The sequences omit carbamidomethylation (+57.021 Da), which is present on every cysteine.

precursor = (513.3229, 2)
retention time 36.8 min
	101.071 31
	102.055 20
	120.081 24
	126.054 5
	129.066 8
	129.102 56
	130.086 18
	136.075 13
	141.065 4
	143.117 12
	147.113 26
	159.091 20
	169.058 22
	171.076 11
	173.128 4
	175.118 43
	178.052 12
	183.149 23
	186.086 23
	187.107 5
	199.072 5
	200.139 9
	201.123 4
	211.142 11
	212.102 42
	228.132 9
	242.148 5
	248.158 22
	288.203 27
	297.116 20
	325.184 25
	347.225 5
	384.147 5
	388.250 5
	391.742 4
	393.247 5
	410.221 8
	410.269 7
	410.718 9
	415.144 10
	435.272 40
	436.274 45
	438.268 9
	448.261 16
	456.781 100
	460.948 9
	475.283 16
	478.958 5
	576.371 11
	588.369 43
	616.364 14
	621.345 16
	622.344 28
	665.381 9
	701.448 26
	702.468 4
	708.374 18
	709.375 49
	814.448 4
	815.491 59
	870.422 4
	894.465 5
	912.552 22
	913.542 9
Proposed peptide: LPNIIQVTK (prob. 99%)
Mods: none | Calculated mass: 1024.6281 Da | Precursor mass error: +3.1 ppm | Share of listed intensity explained: 43% | Bonds covered: 8 of 8 | Protein's organism: Bacillus subtilis
Ion assignments: 456.78 is y8^2, 815.49 is y7, 129.10 is y1-H2O, 588.37 is y5, 101.07 is imm(Q), 701.45 is y6, 147.11 is y1, 325.18 is b3, 183.15 is a2, 248.16 is y2, 912.55 is y8, 130.09 is y1-NH3, 448.26 is y8-NH3^2, 475.28 is y4, 211.14 is b2, 438.27 is b4, 347.23 is y3

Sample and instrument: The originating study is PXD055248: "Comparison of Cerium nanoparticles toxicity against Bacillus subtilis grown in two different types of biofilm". The material is from Bacillus subtilis. Experimental condition: strain: NCIB3610. Cleavage enzyme: trypsin. Analysis was carried out on Q Exactive.